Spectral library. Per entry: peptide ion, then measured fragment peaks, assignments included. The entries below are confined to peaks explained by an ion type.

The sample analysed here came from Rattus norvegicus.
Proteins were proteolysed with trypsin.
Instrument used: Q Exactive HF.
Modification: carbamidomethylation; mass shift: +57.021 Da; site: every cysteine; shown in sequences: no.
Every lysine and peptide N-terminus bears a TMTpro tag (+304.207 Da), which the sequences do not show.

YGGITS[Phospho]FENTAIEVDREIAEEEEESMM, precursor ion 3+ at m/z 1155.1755
120.081 | 1919 = imm. F;
150.058 | 3015 = y1;
191.085 | 3594 = internal SM-CO;
219.079 | 2032 = internal SM;
241.081 | 5537 = internal EE-H2O;
259.092 | 5703 = internal EE;
281.098 | 3552 = y2;
370.124 | 2910 = internal EEE-H2O;
388.135 | 2260 = internal EEE;
468.277 | 4290 = b1;
582.320 | 3098 = b3;
667.409 | 2152 = a4;
695.404 | 10000 = b4;
796.451 | 3855 = b5;
865.473 | 5117 = b6-H3PO4;
1012.541 | 4114 = b7-H3PO4;
1239.561 | 2451 = b8;
1436.640 | 6069 = b10-H2O;
1454.647 | 3469 = b10;
1507.672 | 1801 = b11-H2O;
2169.076 | 4932 = b17-H3PO4;
2267.050 | 3840 = b17;
2282.160 | 9385 = b18-H3PO4;
2353.193 | 4265 = b19-H3PO4;
2380.135 | 4841 = b18;
2451.174 | 3081 = b19;
2482.243 | 5767 = b20-H3PO4;
2580.217 | 2969 = b20;
2611.283 | 3928 = b21-H3PO4;
2709.259 | 1647 = b21;
2740.326 | 2781 = b22-H3PO4
Reliability: secure, 98%

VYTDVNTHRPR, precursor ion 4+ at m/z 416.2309
110.071 | 807 = imm. H;
112.087 | 363 = imm. R-NH3;
136.076 | 10000 = imm. Y;
158.092 | 362 = y1-NH3;
175.119 | 1516 = y1;
187.107 | 798 = internal DV-CO;
215.102 | 263 = internal DV;
217.082 | 480 = internal TD;
272.171 | 850 = y2;
283.169 | 276 = y4(2+);
305.214 | 2627 = tag ion;
333.694 | 440 = y5(2+);
376.287 | 2185 = a1;
404.283 | 6050 = b1;
411.247 | 384 = y3-NH3;
489.248 | 228 = y8-NH3(2+);
489.751 | 237 = y8-NH3(2+) M+1;
539.351 | 253 = a2;
565.333 | 265 = y4;
567.346 | 1561 = b2;
649.352 | 524 = y5-NH3;
763.395 | 1272 = y6-NH3;
780.422 | 1368 = y6;
862.464 | 610 = y7-NH3;
879.490 | 4268 = y7;
994.517 | 3108 = y8;
1077.552 | 450 = y9-H2O;
1095.561 | 2590 = y9;
1240.616 | 584 = y10-H2O;
1258.628 | 437 = y10
Reliability: secure, 99%

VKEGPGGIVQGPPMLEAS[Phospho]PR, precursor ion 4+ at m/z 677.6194
155.081 | 433 = internal GP;
175.119 | 523 = y1;
186.087 | 293 = internal QG;
212.103 | 519 = internal GPG;
228.134 | 354 = internal VQ;
272.171 | 2505 = y2;
285.155 | 210 = internal VQG;
305.214 | 532 = tag ion;
404.281 | 348 = b1;
412.230 | 795 = y4-H3PO4;
541.273 | 500 = y5-H3PO4;
654.356 | 802 = y6-H3PO4;
752.334 | 344 = y6;
785.396 | 738 = y7-H3PO4;
807.479 | 212 = b11-NH3(2+);
836.583 | 610 = b2;
882.448 | 3430 = y8-H3PO4;
883.374 | 318 = y7;
965.626 | 916 = b3;
979.502 | 3213 = y9-H3PO4;
980.425 | 1121 = y8;
1004.637 | 472 = b4-H2O;
1022.647 | 2207 = b4;
1036.523 | 1909 = y10-H3PO4;
1077.477 | 1407 = y9;
1134.500 | 593 = y10;
1164.579 | 384 = y11-H3PO4;
1176.721 | 1225 = b6;
1205.749 | 493 = a7;
1233.743 | 10000 = b7;
1245.530 | 298 = y11-NH3;
1318.832 | 3843 = a8;
1346.827 | 8550 = b8;
1445.896 | 3142 = b9;
1573.953 | 1152 = b10;
1630.975 | 2515 = b11
Reliability: secure, 99%